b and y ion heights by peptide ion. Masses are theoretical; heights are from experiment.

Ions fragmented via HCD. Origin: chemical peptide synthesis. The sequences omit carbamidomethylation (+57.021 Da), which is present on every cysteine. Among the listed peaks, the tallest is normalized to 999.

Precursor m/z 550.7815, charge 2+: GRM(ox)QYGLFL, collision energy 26
132.102 / 125 = y1
214.130 / 9 = b2
279.170 / 552 = y2
355.158 / 26 = b6²⁺
411.700 / 138 = b7²⁺
485.234 / 117 = b8²⁺
489.224 / 24 = b4
652.287 / 77 = b5
709.309 / 133 = b6
822.393 / 999 = b7
887.433 / 12 = y7
969.461 / 247 = b8

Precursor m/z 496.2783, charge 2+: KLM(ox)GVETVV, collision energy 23
118.086 / 445 = y1
217.155 / 155 = y2
318.202 / 22 = y3
388.205 / 225 = b7²⁺
389.222 / 40 = b3
437.739 / 77 = b8²⁺
447.245 / 25 = y4
545.312 / 102 = b5
674.354 / 188 = b6
775.402 / 999 = b7
874.470 / 918 = b8

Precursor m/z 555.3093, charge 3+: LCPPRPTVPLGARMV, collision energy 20
274.122 / 270 = b2
371.175 / 2 = b3
372.215 / 77 = y7²⁺
461.252 / 11 = b8²⁺
476.265 / 1 = y4
509.779 / 6 = b9²⁺
533.286 / 18 = y5
566.321 / 3 = b10²⁺
598.850 / 2 = y11²⁺
646.370 / 8 = y6
647.377 / 25 = y12²⁺
695.903 / 999 = y13²⁺
743.423 / 20 = y7
775.918 / 8 = y14²⁺
921.497 / 29 = b8
1040.592 / 1 = y10

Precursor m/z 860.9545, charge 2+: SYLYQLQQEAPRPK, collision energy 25
244.166 / 118 = y2
251.103 / 500 = b2
364.187 / 630 = b3
400.267 / 54 = y3
497.319 / 999 = y4
527.250 / 231 = b4
568.357 / 651 = y5
597.833 / 236 = y10²⁺
655.309 / 175 = b5
679.365 / 739 = y11²⁺
697.399 / 322 = y6
735.907 / 746 = y12²⁺
768.393 / 235 = b6
817.438 / 39 = y13²⁺
825.458 / 465 = y7
896.451 / 102 = b7
953.516 / 791 = y8
1024.510 / 85 = b8
1066.600 / 740 = y9
1153.552 / 191 = b9
1194.659 / 630 = y10
1224.589 / 278 = b10
1357.722 / 446 = y11
1470.806 / 110 = y12
1477.743 / 148 = b12

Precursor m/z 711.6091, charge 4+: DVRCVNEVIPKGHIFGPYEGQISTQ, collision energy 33
147.076 / 999 = y1
215.103 / 12 = b2
248.124 / 368 = y2
266.121 / 9 = b4²⁺
335.156 / 78 = y3
371.204 / 16 = b3
372.677 / 24 = b6²⁺
437.198 / 200 = b7²⁺
486.732 / 103 = b8²⁺
502.261 / 12 = b13³⁺
531.234 / 16 = b4
543.274 / 29 = b9²⁺
607.986 / 81 = b16³⁺
630.303 / 34 = b5
640.337 / 21 = b17³⁺
684.359 / 37 = b12²⁺
694.691 / 60 = b18³⁺
737.705 / 100 = b19³⁺
738.711 / 28 = y20³⁺
744.346 / 54 = b6
752.888 / 174 = b13²⁺
756.713 / 132 = b20³⁺
799.399 / 135 = b21³⁺
809.430 / 74 = b14²⁺
873.388 / 232 = b7
882.964 / 62 = b15²⁺
911.475 / 102 = b16²⁺
972.457 / 205 = b8
1041.533 / 42 = b18²⁺
1085.541 / 246 = b9
1106.054 / 22 = b19²⁺
1134.565 / 45 = b20²⁺
1198.594 / 86 = b21²⁺

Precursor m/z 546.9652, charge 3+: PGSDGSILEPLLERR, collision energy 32
155.081 / 119 = b2
166.114 / 62 = y2²⁺
175.119 / 51 = y1
242.114 / 48 = b3
331.220 / 54 = y2
357.140 / 80 = b4
392.245 / 194 = y6²⁺
414.162 / 3 = b5
456.767 / 26 = y7²⁺
460.263 / 7 = y3
501.194 / 15 = b6
513.309 / 62 = y8²⁺
569.851 / 55 = y9²⁺
573.347 / 13 = y4
613.367 / 61 = y10²⁺
614.278 / 25 = b7
641.878 / 454 = y11²⁺
686.431 / 4 = y5
699.391 / 135 = y12²⁺
727.362 / 12 = b8
732.888 / 3 = b14²⁺
742.907 / 372 = y13²⁺
771.418 / 999 = y14²⁺
783.484 / 79 = y6
856.405 / 20 = b9
912.526 / 15 = y7
1025.610 / 14 = y8

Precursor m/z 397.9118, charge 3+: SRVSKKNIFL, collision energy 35
132.102 / 999 = y1
244.140 / 345 = b2
279.170 / 186 = y2
343.209 / 147 = b3
343.719 / 417 = b6²⁺
400.741 / 781 = b7²⁺
430.241 / 245 = b4
457.283 / 437 = b8²⁺
530.817 / 165 = b9²⁺
558.336 / 492 = b5
686.431 / 318 = b6
800.474 / 162 = b7

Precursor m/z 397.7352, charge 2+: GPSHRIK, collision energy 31
147.113 / 355 = y1
155.081 / 548 = b2
242.114 / 140 = b3
268.140 / 169 = b5²⁺
277.182 / 126 = y4²⁺
320.698 / 213 = y5²⁺
324.682 / 177 = b6²⁺
369.224 / 532 = y6²⁺
416.298 / 269 = y3
553.357 / 447 = y4
640.389 / 999 = y5

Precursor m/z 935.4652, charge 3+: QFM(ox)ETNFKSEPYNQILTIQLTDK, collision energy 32
147.113 / 128 = y1
262.140 / 85 = y2
276.134 / 142 = b2
363.187 / 221 = y3
476.271 / 225 = y4
604.330 / 229 = y5
717.414 / 169 = y6
773.927 / 107 = y13²⁺
818.462 / 579 = y7
880.883 / 65 = b14²⁺
931.546 / 999 = y8
1044.630 / 386 = y9
1127.092 / 66 = y19²⁺
1172.688 / 167 = y10
1191.613 / 68 = y20²⁺
1258.541 / 73 = b10
1286.731 / 164 = y11
1546.848 / 148 = y13

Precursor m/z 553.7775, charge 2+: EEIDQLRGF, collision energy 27
166.086 / 74 = y1
223.108 / 98 = y2
259.092 / 349 = b2
310.679 / 13 = y5²⁺
368.193 / 33 = y6²⁺
372.177 / 24 = b3
379.209 / 288 = y3
424.735 / 135 = y7²⁺
471.238 / 14 = b8²⁺
487.203 / 14 = b4
492.293 / 394 = y4
615.262 / 10 = b5
620.352 / 362 = y5
728.346 / 12 = b6
735.378 / 999 = y6
848.462 / 549 = y7
884.447 / 29 = b7
977.505 / 29 = y8

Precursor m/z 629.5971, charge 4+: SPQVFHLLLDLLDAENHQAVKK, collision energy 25
147.113 / 98 = y1
185.092 / 242 = b2
275.208 / 67 = y2
313.151 / 72 = b3
348.677 / 156 = b6²⁺
355.719 / 33 = y6²⁺
405.219 / 548 = b7²⁺
412.219 / 108 = b4
412.741 / 52 = y7²⁺
455.921 / 45 = y12³⁺
461.761 / 485 = b8²⁺
477.262 / 45 = y8²⁺
512.780 / 314 = y9²⁺
518.303 / 254 = b9²⁺
531.958 / 71 = y14³⁺
569.653 / 52 = y15³⁺
570.294 / 426 = y10²⁺
575.816 / 381 = b10²⁺
607.347 / 80 = y16³⁺
626.836 / 668 = y11²⁺
632.358 / 174 = b11²⁺
653.034 / 126 = y17³⁺
683.378 / 364 = y12²⁺
688.900 / 63 = b12²⁺
696.346 / 170 = b6
702.057 / 441 = y18³⁺
735.079 / 452 = y19³⁺
740.891 / 919 = y13²⁺
746.414 / 119 = b13²⁺
777.766 / 714 = y20³⁺
797.433 / 999 = y14²⁺
809.430 / 103 = b7
810.116 / 90 = y21³⁺
853.975 / 404 = y15²⁺
910.517 / 106 = y16²⁺
922.515 / 128 = b8
1035.599 / 46 = b9
1121.087 / 92 = b20²⁺
1150.625 / 68 = b10

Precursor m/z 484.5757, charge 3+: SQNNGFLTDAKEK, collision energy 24
147.113 / 87 = y1
216.098 / 342 = b2
238.147 / 21 = y4²⁺
276.155 / 16 = y2
295.661 / 16 = y5²⁺
330.141 / 19 = b3
346.185 / 78 = y6²⁺
402.727 / 93 = y7²⁺
404.250 / 15 = y3
475.287 / 36 = y4
476.261 / 32 = y8²⁺
501.205 / 58 = b5
504.772 / 92 = y9²⁺
561.793 / 129 = y10²⁺
590.314 / 136 = y5
618.815 / 999 = y11²⁺
648.274 / 94 = b6
682.844 / 17 = y12²⁺
691.362 / 331 = y6
761.358 / 23 = b7
804.446 / 135 = y7
951.515 / 23 = y8
1008.536 / 56 = y9